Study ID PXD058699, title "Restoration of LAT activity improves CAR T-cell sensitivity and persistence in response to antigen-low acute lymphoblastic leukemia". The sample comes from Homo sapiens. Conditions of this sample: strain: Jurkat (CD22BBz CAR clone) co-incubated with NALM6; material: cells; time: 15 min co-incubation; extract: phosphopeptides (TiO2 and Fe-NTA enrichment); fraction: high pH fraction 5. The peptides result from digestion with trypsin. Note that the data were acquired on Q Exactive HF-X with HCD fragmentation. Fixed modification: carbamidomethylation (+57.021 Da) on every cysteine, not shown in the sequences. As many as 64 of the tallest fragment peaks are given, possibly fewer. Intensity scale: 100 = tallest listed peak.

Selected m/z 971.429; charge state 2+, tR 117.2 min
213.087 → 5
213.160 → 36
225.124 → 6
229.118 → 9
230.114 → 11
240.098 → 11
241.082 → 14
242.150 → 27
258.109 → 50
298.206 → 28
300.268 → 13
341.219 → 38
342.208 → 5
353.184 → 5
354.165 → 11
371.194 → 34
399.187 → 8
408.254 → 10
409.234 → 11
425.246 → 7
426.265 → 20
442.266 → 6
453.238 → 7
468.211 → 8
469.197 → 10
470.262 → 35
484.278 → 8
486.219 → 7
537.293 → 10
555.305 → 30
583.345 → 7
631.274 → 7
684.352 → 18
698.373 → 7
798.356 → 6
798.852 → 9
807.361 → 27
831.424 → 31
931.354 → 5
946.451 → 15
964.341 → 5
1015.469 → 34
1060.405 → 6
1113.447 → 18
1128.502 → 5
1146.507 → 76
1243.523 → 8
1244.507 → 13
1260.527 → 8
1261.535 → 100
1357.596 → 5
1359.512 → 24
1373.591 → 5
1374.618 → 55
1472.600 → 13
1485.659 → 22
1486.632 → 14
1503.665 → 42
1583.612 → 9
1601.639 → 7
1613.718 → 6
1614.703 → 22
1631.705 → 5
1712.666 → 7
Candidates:
* VLQELDMS[Phospho]DFEEQFK[Label:2H(4)] (confidence 99%)
Mods: phosphorylation on S8 and a SILAC label on K15
Chemical formula: C82H121[2H]4N18O32PS
Theoretical neutral mass: 1940.8417 Da
Explained intensity: 75%
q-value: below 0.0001
Protein: Formin-like protein 1 (FMNL1, O95466)
Precursor neutral mass: 1940.843 Da
Order not shown by the fragments: V1-L2, F14-K15
Peaks accounted for: y_2+ 298.206, y_3+ 426.265, y_4+ 555.305, y_5+ 684.352, y_6+ 831.424, y_7+ 946.451, y_8+ 1113.447, y_10+ 1359.512, y_11+ 1472.600, y_12+ 1601.639, b_2+ 213.160, b_3+ 341.219, b_4+ 470.262, b_5+ 583.345, b_6+ 698.373, y_3-H2O+ 408.254, y_4-H2O+ 537.293, y_8-H3PO4+ 1015.469, y_9-H3PO4+ 1146.507, y_10-H3PO4+ 1261.535, y_10-H3PO4++ 631.274, y_11-H3PO4+ 1374.618, y_12-H3PO4+ 1503.665, y_13-NH3+ 1712.666, b_4-NH3+ 453.238, a_4+ 442.266, LD internal 229.118, QE-CO internal 230.114, QE-H2O internal 240.098, LQ internal 242.150, QE internal 258.109, LQE-H2O internal 353.184, LQE internal 371.194, LQEL internal 484.278, QELD internal 486.219